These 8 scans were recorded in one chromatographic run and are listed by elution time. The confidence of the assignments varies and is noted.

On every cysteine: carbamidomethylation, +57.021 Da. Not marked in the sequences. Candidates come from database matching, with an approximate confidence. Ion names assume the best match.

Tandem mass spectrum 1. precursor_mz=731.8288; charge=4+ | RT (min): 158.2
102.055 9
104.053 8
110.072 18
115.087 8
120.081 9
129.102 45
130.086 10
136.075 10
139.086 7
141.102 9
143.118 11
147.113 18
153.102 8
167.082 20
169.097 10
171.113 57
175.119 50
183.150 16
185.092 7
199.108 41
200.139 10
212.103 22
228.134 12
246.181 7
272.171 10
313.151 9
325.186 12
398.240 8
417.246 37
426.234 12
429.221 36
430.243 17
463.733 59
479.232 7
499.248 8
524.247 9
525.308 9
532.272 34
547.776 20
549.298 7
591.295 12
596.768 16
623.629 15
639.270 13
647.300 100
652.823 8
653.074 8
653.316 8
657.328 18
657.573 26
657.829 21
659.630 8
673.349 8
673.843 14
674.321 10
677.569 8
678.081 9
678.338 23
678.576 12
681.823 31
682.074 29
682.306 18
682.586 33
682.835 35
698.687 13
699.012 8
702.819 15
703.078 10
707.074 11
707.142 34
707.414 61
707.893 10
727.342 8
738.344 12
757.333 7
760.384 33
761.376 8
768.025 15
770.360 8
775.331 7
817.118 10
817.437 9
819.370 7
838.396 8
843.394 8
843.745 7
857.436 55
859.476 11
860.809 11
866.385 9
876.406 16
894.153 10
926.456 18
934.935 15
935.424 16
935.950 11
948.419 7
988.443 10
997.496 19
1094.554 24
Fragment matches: {"175.119": "y1 +R", "417.246": "y3 +IE", "532.272": "y4 +D", "647.300": "y5 +D", "760.384": "y6 +I", "857.436": "y7 +P", "429.221": "y7 2+", "596.768": "y10 2+ +PAS[+79.9663]", "199.108": "b2 +TP", "313.151": "b3 +N", "426.234": "b4 +L", "525.308": "b5 +V", "479.232": "b8 2+ +KHS[+79.9663]", "866.385": "b15 2+", "926.456": "y8-H3PO4", "463.733": "y8-H3PO4 2+", "997.496": "y9-H3PO4", "499.248": "y9-H3PO4 2+", "1094.554": "y10-H3PO4", "547.776": "y10-H3PO4 2+", "591.295": "y11-H3PO4 2+", "934.935": "y17-H3PO4 2+", "859.476": "b8-H3PO4", "430.243": "b8-H3PO4 2+", "171.113": "a2", "398.240": "a4", "141.102": "int PA-CO", "167.082": "int PS-H2O", "169.097": "int PA", "185.092": "int PS", "200.139": "int NL-CO", "212.103": "int PN", "228.134": "int NL", "325.186": "int PNL", "102.055": "immonium E", "104.053": "immonium M", "110.072": "immonium H"}
Peptide call: TPNLVKHS[+79.9663]PSEDKMSPAS[+79.9663]PIDDIER as its M+1 isotope
Probability: 99%
Matched intensity: 49%
Precursor neutral mass: 2923.286 Da (M+1 peak)

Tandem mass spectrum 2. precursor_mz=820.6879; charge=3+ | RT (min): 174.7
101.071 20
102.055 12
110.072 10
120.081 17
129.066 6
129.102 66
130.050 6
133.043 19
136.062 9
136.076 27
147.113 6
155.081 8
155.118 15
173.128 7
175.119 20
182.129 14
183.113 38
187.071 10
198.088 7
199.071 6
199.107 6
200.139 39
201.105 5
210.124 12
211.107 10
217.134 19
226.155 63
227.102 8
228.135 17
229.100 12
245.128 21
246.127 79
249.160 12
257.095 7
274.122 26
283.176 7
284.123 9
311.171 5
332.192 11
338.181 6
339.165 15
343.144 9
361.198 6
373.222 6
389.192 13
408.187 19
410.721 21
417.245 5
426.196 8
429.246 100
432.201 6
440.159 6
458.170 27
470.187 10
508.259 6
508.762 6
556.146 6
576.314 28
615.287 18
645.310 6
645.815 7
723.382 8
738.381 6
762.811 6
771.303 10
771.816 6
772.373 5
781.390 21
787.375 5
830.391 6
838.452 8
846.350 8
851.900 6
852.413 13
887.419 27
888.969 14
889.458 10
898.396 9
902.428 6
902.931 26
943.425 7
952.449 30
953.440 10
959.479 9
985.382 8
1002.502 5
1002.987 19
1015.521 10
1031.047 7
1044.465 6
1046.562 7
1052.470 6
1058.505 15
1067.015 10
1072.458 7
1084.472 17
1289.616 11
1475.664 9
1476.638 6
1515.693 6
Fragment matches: {"332.192": "y3 +KGQ", "429.246": "y4 +P", "576.314": "y5 +F", "723.382": "y6 +F", "410.721": "y7 2+ +P", "1289.616": "y12", "645.310": "y12 2+", "952.449": "y18 2+", "274.122": "b2 +CL", "556.146": "b4 +S[+79.9663]D", "129.066": "y1-H2O", "130.050": "y1-NH3", "187.071": "y2-NH3", "343.144": "b3-H3PO4", "458.170": "b4-H3PO4", "846.350": "b8-H3PO4", "1072.458": "b10-H3PO4", "133.043": "a1", "246.127": "a2", "283.176": "int PKG", "284.123": "int EPG", "373.222": "int FPK", "389.192": "int PGPH", "470.187": "int PGEGE", "615.287": "int PGPHPE", "101.071": "immonium Q", "102.055": "immonium E", "110.072": "immonium H", "120.081": "immonium F", "645.815": "y12 2+ 13C"}
Peptide call: CLS[+79.9663]DPGPHPEPGEGEPFFPKGQ as its M+1 isotope
Probability: 99%
Matched intensity: 38%
Precursor neutral mass: 2459.042 Da (M+1 peak)

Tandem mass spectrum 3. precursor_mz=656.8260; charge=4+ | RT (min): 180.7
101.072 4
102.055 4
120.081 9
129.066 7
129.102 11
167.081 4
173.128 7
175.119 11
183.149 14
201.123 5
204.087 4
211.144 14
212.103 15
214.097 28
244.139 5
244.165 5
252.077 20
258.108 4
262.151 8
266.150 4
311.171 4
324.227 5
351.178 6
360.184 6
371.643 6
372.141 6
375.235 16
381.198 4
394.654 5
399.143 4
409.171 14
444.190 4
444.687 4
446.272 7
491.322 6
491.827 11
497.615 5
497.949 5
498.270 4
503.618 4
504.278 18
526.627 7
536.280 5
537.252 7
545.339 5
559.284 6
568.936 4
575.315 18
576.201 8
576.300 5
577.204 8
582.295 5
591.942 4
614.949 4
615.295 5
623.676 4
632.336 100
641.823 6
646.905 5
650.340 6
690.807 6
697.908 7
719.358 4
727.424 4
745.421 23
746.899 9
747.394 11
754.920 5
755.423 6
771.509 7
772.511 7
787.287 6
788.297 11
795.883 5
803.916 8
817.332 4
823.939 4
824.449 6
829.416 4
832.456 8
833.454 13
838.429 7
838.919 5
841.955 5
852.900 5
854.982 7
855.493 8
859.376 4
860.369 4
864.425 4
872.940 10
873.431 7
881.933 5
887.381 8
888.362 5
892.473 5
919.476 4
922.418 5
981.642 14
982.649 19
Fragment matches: {"175.119": "y1 +R", "262.151": "y2 +S", "375.235": "y3 +L", "504.278": "y4 +E", "575.315": "y5 +A", "632.336": "y6 +G", "745.421": "y7 +L", "832.456": "y8 +S", "919.476": "y9 +S", "854.982": "y16 2+", "244.139": "b2 +SR", "381.198": "b3 +H", "690.807": "b11 2+", "795.883": "b13 2+ +PL", "852.900": "b14 2+ +N", "568.936": "b14 3+", "537.252": "b5-H3PO4", "650.340": "b6-H3PO4", "817.332": "b7-H3PO4", "409.171": "b7-H3PO4 2+", "641.823": "b11-H3PO4 2+", "746.899": "b13-H3PO4 2+", "803.916": "b14-H3PO4 2+", "258.108": "int GAE", "324.227": "int LPL", "102.055": "immonium E", "747.394": "b13-H3PO4 2+ 13C", "833.454": "y8 13C"}
Peptide call: SRHS[+79.9663]SIS[+79.9663]PVRLPLNSSLGAELSR as its M+1 isotope
Probability: 55%
Could also be: SRHSS[+79.9663]IS[+79.9663]PVRLPLNSSLGAELSR as its M+1 isotope (40%)
These differ only in where the modification sits.
Precursor neutral mass: 2623.275 Da (M+1 peak)

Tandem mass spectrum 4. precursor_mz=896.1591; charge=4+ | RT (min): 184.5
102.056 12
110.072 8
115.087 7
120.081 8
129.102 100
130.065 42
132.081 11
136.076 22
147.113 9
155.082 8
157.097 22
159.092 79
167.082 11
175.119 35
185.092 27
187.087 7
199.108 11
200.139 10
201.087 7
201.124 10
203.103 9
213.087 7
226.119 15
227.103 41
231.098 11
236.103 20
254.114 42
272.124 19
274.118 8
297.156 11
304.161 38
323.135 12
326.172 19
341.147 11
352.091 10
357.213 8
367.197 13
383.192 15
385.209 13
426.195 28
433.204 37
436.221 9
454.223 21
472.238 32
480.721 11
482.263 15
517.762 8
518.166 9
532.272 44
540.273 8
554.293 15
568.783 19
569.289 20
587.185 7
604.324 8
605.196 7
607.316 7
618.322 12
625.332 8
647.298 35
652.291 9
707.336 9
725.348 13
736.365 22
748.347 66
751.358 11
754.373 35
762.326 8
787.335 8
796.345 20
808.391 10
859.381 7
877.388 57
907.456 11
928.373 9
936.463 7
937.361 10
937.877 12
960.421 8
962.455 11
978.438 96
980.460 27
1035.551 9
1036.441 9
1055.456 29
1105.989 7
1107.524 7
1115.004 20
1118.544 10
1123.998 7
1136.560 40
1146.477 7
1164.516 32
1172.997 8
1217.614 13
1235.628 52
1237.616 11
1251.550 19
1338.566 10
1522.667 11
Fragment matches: {"175.119": "y1 +R", "304.161": "y2 +E", "433.204": "y3 +E", "532.272": "y4 +V", "647.298": "y5 +D", "748.347": "y6 +T", "877.388": "y7 +E", "978.438": "y8 +T", "1164.516": "y9 +W", "1251.550": "y10 +S", "1522.667": "y13 +PSS", "1172.997": "y21 2+", "201.087": "b2 +EA", "554.293": "b6", "625.332": "b7 +A", "754.373": "b8 +E", "980.460": "b10 +PE", "540.273": "b11 2+ +V", "1136.560": "b12 +G", "568.783": "b12 2+", "1235.628": "b13 +V", "618.322": "b13 2+", "859.381": "y7-H2O", "960.421": "y8-H2O", "480.721": "y8-H2O 2+", "796.345": "y14-H3PO4 2+", "928.373": "y16-H2O 2+", "1123.998": "y21-H3PO4 2+", "607.316": "b7-H2O", "736.365": "b8-H2O", "962.455": "b10-H2O", "1118.544": "b12-H2O", "1217.614": "b13-H2O", "102.056": "a1", "129.102": "int VG-CO", "155.082": "int PG", "157.097": "int VG", "167.082": "int PS-H2O", "185.092": "int PS", "199.108": "int EP-CO", "200.139": "int AK", "201.124": "int SL", "203.103": "int TE-CO", "213.087": "int TE-H2O", "226.119": "int PGA", "227.103": "int EP", "231.098": "int TE", "254.114": "int AAE-H2O", "272.124": "int AAE", "274.118": "int SW", "297.156": "int PGAA", "326.172": "int PEV", "352.091": "int PSS[+79.9663]", "383.192": "int PEVG", "385.209": "int EVGV", "426.195": "int PGAAE", "472.238": "int PSSLS", "482.263": "int PEVGV", "569.289": "int PSSLSP", "159.092": "immonium W"}
Peptide call: EAKPGAAEPEVGVPSSLSPSS[+79.9663]PSSSWTETDVEER as its M+2 isotope
Probability: 65%
Could also be: EAKPGAAEPEVGVPSSLS[+79.9663]PSSPSSSWTETDVEER as its M+2 isotope (15%); EAKPGAAEPEVGVPSS[+79.9663]LSPSSPSSSWTETDVEER as its M+2 isotope (5%)
These differ only in where the modification sits.
Precursor neutral mass: 3580.607 Da (M+2 peak)

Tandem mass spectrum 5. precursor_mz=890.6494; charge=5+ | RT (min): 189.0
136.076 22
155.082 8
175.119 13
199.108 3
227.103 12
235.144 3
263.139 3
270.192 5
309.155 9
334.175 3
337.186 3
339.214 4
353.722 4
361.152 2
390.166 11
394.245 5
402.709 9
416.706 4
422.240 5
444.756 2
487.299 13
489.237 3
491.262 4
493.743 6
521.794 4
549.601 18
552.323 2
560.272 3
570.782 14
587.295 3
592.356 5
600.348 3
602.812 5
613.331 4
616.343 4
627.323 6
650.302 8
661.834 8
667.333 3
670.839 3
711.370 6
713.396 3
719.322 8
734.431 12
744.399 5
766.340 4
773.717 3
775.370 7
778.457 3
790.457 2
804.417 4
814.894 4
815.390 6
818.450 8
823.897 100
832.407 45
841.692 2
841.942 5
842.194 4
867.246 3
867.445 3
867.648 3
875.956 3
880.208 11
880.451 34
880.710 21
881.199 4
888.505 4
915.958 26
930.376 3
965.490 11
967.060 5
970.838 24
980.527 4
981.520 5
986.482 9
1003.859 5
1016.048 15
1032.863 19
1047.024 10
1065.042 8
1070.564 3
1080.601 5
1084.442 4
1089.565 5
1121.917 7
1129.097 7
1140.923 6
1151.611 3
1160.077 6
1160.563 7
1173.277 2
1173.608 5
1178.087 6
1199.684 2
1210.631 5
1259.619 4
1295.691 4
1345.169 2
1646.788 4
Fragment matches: {"175.119": "y1 +R", "487.299": "y4 +PSK", "616.343": "y5 +E", "744.399": "y6 +Q", "980.527": "y8 +VH", "602.812": "y10 2+ +SH", "667.333": "y11 2+ +E", "775.370": "y13 2+ +SE", "1646.788": "y14 +P", "823.897": "y14 2+", "549.601": "y14 3+", "587.295": "y15 3+ +L", "915.958": "y16 2+ +A", "965.490": "y17 2+ +V", "1047.024": "y18 2+ +Y", "1160.077": "y20 2+ +PE", "773.717": "y20 3+", "970.838": "y25 3+", "1003.859": "y26 3+ +V", "1032.863": "y27 3+ +S", "1070.564": "y28 3+ +L", "1089.565": "y29 3+ +G", "1121.917": "y30 3+ +P", "1140.923": "y31 3+ +G", "1173.277": "y32 3+ +P", "270.192": "b2 +RL", "650.302": "b5 +S[+79.9663]NV", "930.376": "b7 +S[+79.9663]L", "1065.042": "b19 2+", "1178.087": "b21 2+ +PE", "1259.619": "b22 2+ +Y", "814.894": "y14-H2O 2+", "815.390": "y14-NH3 2+", "339.214": "b3-H3PO4", "552.323": "b5-H3PO4", "719.322": "b6-H3PO4", "832.407": "b7-H3PO4", "416.706": "b7-H3PO4 2+", "986.482": "b9-H3PO4", "493.743": "b9-H3PO4 2+", "570.782": "b11-H3PO4 2+", "627.323": "b12-H3PO4 2+", "670.839": "b13-H3PO4 2+", "1016.048": "b19-H3PO4 2+", "1129.097": "b21-H3PO4 2+", "1210.631": "b22-H3PO4 2+", "1295.691": "b24-H3PO4 2+", "155.082": "int PG", "199.108": "int PE-CO", "227.103": "int PE", "235.144": "int YV-CO", "263.139": "int YV", "309.155": "int PGPG", "334.175": "int YVA", "390.166": "int PEY", "422.240": "int PGPGL", "489.237": "int PEYV", "560.272": "int PEYVA", "592.356": "int PRPLQ", "136.076": "immonium Y", "1173.608": "y32 3+ 13C"}
Peptide call: RLS[+79.9663]NVS[+79.9663]LPGPGLSVPRPLQPEYVALPSEESHVHQEPSKR as its M+2 isotope
Probability: 99%
Matched intensity: 72%
Precursor neutral mass: 4448.211 Da (M+2 peak)

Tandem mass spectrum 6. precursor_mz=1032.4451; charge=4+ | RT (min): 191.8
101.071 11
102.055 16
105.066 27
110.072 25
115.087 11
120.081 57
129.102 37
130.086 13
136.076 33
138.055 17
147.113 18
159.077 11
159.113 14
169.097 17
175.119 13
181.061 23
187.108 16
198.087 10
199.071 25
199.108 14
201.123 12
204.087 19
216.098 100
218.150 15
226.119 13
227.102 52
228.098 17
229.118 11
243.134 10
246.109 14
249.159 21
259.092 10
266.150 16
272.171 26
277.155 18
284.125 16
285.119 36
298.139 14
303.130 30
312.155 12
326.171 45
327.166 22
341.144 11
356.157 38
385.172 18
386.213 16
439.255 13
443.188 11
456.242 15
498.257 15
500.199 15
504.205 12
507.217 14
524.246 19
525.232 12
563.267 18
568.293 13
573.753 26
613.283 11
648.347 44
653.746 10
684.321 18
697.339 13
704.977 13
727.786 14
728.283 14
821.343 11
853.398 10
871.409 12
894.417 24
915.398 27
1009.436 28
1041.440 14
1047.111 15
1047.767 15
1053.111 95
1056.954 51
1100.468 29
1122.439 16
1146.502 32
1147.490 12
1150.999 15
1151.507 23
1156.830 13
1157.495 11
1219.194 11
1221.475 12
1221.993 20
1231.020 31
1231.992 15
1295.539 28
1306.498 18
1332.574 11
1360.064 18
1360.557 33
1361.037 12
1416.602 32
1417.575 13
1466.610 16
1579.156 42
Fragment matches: {"175.119": "y1 +R", "272.171": "y2 +P", "386.213": "y3 +N", "648.347": "y5 +YV", "894.417": "y7 +MD", "1009.436": "y8 +D", "1146.502": "y9 +H", "573.753": "y9 2+", "1332.574": "y11 +SV", "915.398": "y16 2+", "1056.954": "y19 2+ +PAD", "704.977": "y19 3+", "1100.468": "y20 2+ +S", "1150.999": "y21 2+ +T", "1231.020": "y22 2+ +C", "1295.539": "y23 2+ +E", "1360.064": "y24 2+ +E", "1416.602": "y25 2+ +L", "1579.156": "y28 2+ +PEV", "1053.111": "y28 3+", "216.098": "b2 +SQ", "303.130": "b3 +S", "1221.993": "y22-H2O 2+", "198.087": "b2-H2O", "199.071": "b2-NH3", "285.119": "b3-H2O", "356.157": "b4-H2O", "443.188": "b5-H2O", "871.409": "b9-H3PO4", "159.077": "int SA", "159.113": "int SV-CO", "169.097": "int PA", "187.108": "int SV", "199.108": "int PE-CO", "201.123": "int VE-CO", "227.102": "int PE", "228.098": "int SAS-H2O", "229.118": "int VE", "243.134": "int LE", "246.109": "int SAS", "259.092": "int EE", "284.125": "int PAD", "326.171": "int PEV", "439.255": "int IPEV", "568.293": "int PEVLE", "697.339": "int PEVLEE", "101.071": "immonium Q", "102.055": "immonium E", "110.072": "immonium H", "136.076": "immonium Y", "1151.507": "y21 2+ 13C", "1360.557": "y24 2+ 13C"}
Peptide call: SQSASVES[+79.9663]IPEVLEECTSPADHSDSASVHDMDYVNPR as its M+1 isotope
Probability: 75%
Could also be: SQSAS[+79.9663]VESIPEVLEECTSPADHSDSASVHDMDYVNPR as its M+1 isotope (20%)
These differ only in where the modification sits.
Precursor neutral mass: 4125.751 Da (M+1 peak)

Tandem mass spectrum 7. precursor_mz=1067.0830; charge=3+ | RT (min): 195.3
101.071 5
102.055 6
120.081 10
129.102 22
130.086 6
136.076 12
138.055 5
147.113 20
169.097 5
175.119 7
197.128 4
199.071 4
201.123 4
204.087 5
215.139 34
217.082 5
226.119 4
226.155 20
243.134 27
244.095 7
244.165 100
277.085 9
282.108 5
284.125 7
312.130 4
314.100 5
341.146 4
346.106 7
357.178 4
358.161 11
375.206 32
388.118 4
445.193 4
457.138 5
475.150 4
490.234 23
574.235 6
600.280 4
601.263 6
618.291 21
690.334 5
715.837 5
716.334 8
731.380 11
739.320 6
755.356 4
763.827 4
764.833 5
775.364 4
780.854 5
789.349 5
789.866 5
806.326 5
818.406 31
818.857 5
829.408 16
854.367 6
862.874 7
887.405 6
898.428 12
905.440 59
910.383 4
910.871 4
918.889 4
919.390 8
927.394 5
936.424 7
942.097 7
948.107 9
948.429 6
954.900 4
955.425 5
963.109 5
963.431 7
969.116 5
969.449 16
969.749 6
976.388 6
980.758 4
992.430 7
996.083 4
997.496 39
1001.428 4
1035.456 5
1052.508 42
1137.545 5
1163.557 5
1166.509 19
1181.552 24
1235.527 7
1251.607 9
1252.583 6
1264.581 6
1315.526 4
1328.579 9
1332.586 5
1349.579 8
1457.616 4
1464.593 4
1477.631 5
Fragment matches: {"147.113": "y1 +K", "244.165": "y2 +P", "375.206": "y3 +M", "490.234": "y4 +D", "618.291": "y5 +Q", "731.380": "y6 +L", "818.406": "y7 +S", "905.440": "y8 +S", "1052.508": "y9 +F", "1181.552": "y10 +E", "1328.579": "y11 +M[+15.9949]", "1457.616": "y12 +E", "243.134": "b2 +LE", "358.161": "b3 +D", "445.193": "b4 +S", "574.235": "b5 +E", "829.408": "b7 +VR", "1166.509": "b10 +S[+79.9663]VA", "129.102": "y1-H2O", "130.086": "y1-NH3", "226.155": "y2-H2O", "600.280": "y5-H2O", "601.263": "y5-NH3", "1264.581": "y11-CH4SO", "763.827": "y13-H3PO4 2+", "898.428": "b8-H3PO4", "997.496": "b9-H3PO4", "1235.527": "b11-H3PO4", "1349.579": "b12-H3PO4", "1477.631": "b13-H3PO4", "739.320": "b13-H3PO4 2+", "215.139": "a2", "199.071": "int SE-H2O", "201.123": "int SL", "217.082": "int SE", "244.095": "int QD", "277.085": "int EM[+15.9949]", "357.178": "int LQD", "101.071": "immonium Q", "102.055": "immonium E", "120.081": "immonium F"}
Peptide call: LEDSEVRS[+79.9663]VAS[+79.9663]NQS[+79.9663]EM[+15.9949]EFSSLQDMPK
Probability: 98%
Precursor error: +1.8 ppm
Matched intensity: 68%
Precursor neutral mass: 3198.227 Da

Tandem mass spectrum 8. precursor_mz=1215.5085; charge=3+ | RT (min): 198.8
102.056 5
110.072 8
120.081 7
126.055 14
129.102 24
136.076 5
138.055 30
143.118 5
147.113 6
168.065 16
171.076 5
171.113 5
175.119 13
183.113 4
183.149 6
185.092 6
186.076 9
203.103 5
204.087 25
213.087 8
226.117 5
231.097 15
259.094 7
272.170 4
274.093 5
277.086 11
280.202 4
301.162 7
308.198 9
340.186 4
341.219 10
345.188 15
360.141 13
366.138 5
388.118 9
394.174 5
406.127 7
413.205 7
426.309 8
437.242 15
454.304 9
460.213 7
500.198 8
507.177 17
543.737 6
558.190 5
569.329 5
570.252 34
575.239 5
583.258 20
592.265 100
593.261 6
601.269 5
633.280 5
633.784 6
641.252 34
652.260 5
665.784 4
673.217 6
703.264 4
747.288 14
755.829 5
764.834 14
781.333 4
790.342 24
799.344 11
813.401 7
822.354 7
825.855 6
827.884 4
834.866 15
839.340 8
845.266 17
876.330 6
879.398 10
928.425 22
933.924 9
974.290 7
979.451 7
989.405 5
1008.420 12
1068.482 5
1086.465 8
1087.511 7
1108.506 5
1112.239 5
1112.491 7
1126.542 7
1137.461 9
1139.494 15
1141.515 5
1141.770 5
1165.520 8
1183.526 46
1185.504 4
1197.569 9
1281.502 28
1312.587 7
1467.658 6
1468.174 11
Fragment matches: {"175.119": "y1 +R", "558.190": "y4 +DTS[+79.9663]", "673.217": "y5 +D", "845.266": "y7 +GD", "1281.502": "y11", "641.252": "y11 2+", "171.113": "b2 +LG", "341.219": "b4 +LG", "454.304": "b5 +I", "569.329": "b6 +D", "813.401": "b8 +ED", "928.425": "b9 +D", "1197.569": "b12 +PTA", "1312.587": "b13 +D", "345.188": "y3-H3PO4", "460.213": "y4-H3PO4", "575.239": "y5-H3PO4", "747.288": "y7-H3PO4", "876.330": "y8-H3PO4", "989.405": "y9-H3PO4", "1086.465": "y10-H3PO4", "543.737": "y10-H3PO4 2+", "1183.526": "y11-H3PO4", "592.265": "y11-H3PO4 2+", "665.784": "y12-H3PO4 2+", "1108.506": "b11-H2O", "143.118": "a2", "426.309": "a5", "308.198": "int PPL", "340.186": "int PLE", "360.141": "int TEE", "388.118": "int EEM[+15.9949]-H2O", "406.127": "int EEM[+15.9949]", "437.242": "int PPLE", "500.198": "int PTADD", "507.177": "int TEEM[+15.9949]", "102.056": "immonium E"}
Peptide call: LGLGIDEDDPTADDTSAAVTEEM[+15.9949]PPLEGDDDTS[+79.9663]R as its M+1 isotope
Probability: 70%
Could also be: LGLGIDEDDPTADDTSAAVTEEM[+15.9949]PPLEGDDDT[+79.9663]SR as its M+1 isotope (25%)
These differ only in where the modification sits.
Precursor neutral mass: 3643.504 Da (M+1 peak)

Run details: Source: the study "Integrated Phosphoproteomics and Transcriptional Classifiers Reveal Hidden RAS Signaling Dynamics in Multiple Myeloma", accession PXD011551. The sample was obtained from Homo sapiens. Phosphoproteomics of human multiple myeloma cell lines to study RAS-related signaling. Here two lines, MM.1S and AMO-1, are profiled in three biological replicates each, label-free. Recorded for this sample: health: multiple myeloma; strain: MM.1S; extract: phosphopeptide enrichment (Fe3+-IMAC). Digest: trypsin. Spectra from Q Exactive Plus, fragmentation method HCD.